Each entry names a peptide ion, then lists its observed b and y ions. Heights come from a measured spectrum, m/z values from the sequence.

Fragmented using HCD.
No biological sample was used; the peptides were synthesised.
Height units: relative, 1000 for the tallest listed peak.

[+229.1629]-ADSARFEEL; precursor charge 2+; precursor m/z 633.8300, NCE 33
966.4527(130) y8
851.4258(570) y7
764.3937(50) y6
574.3034(200) b4
568.2827(840) b8++
537.2555(20) y4
503.7614(690) b7++
503.2663(160) b3
439.2401(130) b6++
416.2343(1000) b2
390.1871(30) y3
365.7059(490) b5++
301.2073(210) b1
261.1445(60) y2
132.1019(140) y1

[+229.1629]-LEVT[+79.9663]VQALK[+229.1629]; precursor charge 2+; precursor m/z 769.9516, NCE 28
1163.6274(70) b8
1067.6063(90) y7
1050.5433(80) b7
979.5063(100) b6
851.4477(100) b5
787.5239(1000) y5
752.3793(60) b4
688.4555(710) y4
571.3653(590) b3
560.3969(450) y3
489.3598(360) y2
472.2969(750) b2
376.2757(840) y1
343.2543(570) b1

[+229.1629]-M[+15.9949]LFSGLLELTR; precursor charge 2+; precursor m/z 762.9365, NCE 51
1148.6674(50) y10
1035.5834(60) y9
894.4957(30) b6
888.5149(70) y8
801.4828(160) y7
781.4116(90) b5
744.4614(50) y6
724.3901(30) b4
637.3581(30) b3
631.3774(80) y5
518.2933(130) y4
490.2897(140) b2
389.2507(380) y3
377.2056(240) b1
276.1666(180) y2
175.1190(1000) y1

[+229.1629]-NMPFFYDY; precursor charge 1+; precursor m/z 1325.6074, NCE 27
1144.5334(1000) b7
1029.5066(530) b6
982.4015(140) y7
866.4432(660) b5
851.3610(270) y6
719.3748(410) b4
572.3064(70) b3
475.2536(880) b2
344.2131(280) b1

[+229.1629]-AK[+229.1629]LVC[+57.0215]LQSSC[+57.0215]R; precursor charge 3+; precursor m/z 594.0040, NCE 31
1143.7324(20) b6
1122.5394(110) y9
1030.6483(10) b5
1009.4554(180) y8
910.3870(610) y7
870.6177(60) b4
803.4465(230) b10++
771.5493(30) b3
750.3563(240) y6
740.4023(210) y10++
723.4312(190) b9++
679.9152(320) b8++
658.4652(20) b2
637.2722(260) y5
636.3991(660) b7++
572.3698(450) b6++
515.8278(630) b5++
509.2137(200) y4
455.6971(30) y7++
435.8125(1000) b4++
422.1816(60) y3
386.2783(570) b3++
335.1496(40) y2
329.7362(250) b2++
301.2073(100) b1
175.1190(410) y1

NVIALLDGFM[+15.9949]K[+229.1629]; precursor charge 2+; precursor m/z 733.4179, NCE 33
1252.7173(78) y9
1139.6332(294) y8
1068.5961(255) y7
955.5120(529) y6
842.4280(784) y5
727.4010(647) y4
670.3796(157) y3
626.8622(20) y9++
624.4079(59) b6
534.8017(59) y7++
523.3112(314) y2
511.3239(314) b5
478.2596(78) y6++
421.7176(39) y5++
398.2398(961) b4
376.2757(333) y1
327.2027(804) b3
214.1186(1000) b2

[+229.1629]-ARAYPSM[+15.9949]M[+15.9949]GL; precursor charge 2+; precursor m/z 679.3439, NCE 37
1022.5291(138) b7
875.4937(340) b6
691.4089(638) b4
667.2789(160) y6
613.7966(117) b9++
585.2859(213) b8++
528.3455(160) b3
511.7682(1000) b7++
483.1942(64) y4
457.3084(192) b2
438.2505(458) b6++
394.7345(255) b5++
336.1588(309) y3
301.2073(106) b1
189.1234(436) y2
132.1019(255) y1

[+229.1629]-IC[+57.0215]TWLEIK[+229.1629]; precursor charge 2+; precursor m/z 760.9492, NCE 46
1178.6440(30) y7
1145.6227(20) b7
1032.5386(190) b6
1018.6135(30) y6
917.5658(80) y5
903.4960(240) b5
790.4119(480) b4
731.4865(220) y4
618.4024(340) y3
604.3326(850) b3
503.2849(920) b2
489.3598(590) y2
459.2865(50) y5++
376.2757(920) y1
343.2543(1000) b1

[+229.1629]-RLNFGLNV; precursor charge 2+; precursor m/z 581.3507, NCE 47
1044.6152(32) b7
930.5723(48) b6
817.4882(500) b5
760.4667(129) b4
613.3983(177) b3
522.8112(113) b7++
499.3554(97) b2
465.7898(145) b6++
409.2477(1000) b5++
386.2713(290) b1
380.7370(145) b4++
232.1292(177) y2
118.0863(129) y1